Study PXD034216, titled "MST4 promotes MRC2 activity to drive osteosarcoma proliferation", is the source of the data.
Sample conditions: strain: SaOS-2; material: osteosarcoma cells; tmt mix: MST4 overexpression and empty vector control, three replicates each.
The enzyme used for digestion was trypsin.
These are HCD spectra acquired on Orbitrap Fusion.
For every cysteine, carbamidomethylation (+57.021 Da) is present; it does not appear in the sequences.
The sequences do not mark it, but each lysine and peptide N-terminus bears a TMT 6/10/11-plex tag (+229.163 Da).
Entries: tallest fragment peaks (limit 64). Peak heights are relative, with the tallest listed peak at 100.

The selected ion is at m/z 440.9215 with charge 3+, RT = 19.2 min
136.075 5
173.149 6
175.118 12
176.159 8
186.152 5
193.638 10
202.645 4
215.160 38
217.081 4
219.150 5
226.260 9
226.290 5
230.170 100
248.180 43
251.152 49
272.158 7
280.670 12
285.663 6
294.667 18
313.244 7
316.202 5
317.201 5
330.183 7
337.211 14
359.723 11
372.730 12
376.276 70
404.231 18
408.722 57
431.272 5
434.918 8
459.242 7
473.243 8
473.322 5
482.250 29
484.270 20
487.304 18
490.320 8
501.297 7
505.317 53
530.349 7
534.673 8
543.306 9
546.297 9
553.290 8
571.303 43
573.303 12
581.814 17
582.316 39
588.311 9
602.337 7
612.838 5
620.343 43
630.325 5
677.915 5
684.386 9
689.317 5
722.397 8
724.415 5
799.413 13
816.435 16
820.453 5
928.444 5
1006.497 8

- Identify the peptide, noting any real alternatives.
  RDSIDEK
ID confidence: 0.99
Alternatives: none in contention

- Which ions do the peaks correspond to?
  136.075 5 ?
173.149 6 ?
175.118 12 ?
176.159 8 ?
186.152 5 ?
193.638 10 b(1)(2+)
202.645 4 ?
215.160 38 ?
217.081 4 ?
219.150 5 ?
226.260 9 ?
226.290 5 ?
230.170 100 tag ion
248.180 43 ?
251.152 49 b(2)(2+)
272.158 7 ?
280.670 12 ?
285.663 6 b(3)-H2O(2+)
294.667 18 b(3)(2+)
313.244 7 ?
316.202 5 ?
317.201 5 ?
330.183 7 ?
337.211 14 ?
359.723 11 ?
372.730 12 ?
376.276 70 y(1)
404.231 18 ?
408.722 57 b(5)(2+)
431.272 5 ?
434.918 8 precursor-H2O(3+)
459.242 7 y(6)-H2O(2+)
473.243 8 b(6)(2+)
473.322 5 ?
482.250 29 ?
484.270 20 b(2)-NH3
487.304 18 y(2)-H2O
490.320 8 ?
501.297 7 b(2)
505.317 53 y(2)
530.349 7 ?
534.673 8 ?
543.306 9 ?
546.297 9 ?
553.290 8 ?
571.303 43 b(3)-NH3
573.303 12 ?
581.814 17 ?
582.316 39 ?
588.311 9 ?
602.337 7 y(3)-H2O
612.838 5 ?
620.343 43 y(3)
630.325 5 ?
677.915 5 ?
684.386 9 b(4)-NH3
689.317 5 ?
722.397 8 ?
724.415 5 ?
799.413 13 b(5)-NH3
816.435 16 b(5)
820.453 5 y(5)
928.444 5 b(6)-NH3
1006.497 8 ?

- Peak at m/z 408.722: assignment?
  m/z 408.722: b(5)(2+), the first 5 residues (RDSID), charge 2+.

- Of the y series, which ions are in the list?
  y1, y2, y3 and y5.

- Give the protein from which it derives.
  DnaJ homolog subfamily C member 16 (DNAJC16, Q9Y2G8), residues 135 to 141.

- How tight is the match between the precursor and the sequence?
  Calculated m/z 440.9223 implies an error of -1.8 ppm.